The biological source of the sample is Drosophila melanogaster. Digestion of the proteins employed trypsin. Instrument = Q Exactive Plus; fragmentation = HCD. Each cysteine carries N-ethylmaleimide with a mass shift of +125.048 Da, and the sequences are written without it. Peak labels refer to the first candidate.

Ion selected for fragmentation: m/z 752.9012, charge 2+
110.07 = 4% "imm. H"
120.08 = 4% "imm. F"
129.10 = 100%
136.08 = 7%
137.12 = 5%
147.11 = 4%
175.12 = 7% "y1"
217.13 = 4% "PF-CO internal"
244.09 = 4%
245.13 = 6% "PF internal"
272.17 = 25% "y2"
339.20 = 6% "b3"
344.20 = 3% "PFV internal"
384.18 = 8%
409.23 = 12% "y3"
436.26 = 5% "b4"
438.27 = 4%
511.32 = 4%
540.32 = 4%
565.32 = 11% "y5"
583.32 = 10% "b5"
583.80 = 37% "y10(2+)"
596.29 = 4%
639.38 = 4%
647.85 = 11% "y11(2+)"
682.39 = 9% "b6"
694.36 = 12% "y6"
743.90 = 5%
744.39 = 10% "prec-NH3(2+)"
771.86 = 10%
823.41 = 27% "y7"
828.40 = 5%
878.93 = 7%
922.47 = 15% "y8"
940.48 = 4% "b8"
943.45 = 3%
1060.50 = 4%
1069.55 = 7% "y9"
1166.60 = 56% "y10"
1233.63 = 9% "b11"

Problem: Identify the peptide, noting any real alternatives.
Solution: [Gln->pyro-Glu]-QVKPFVEEGVHPR [99%]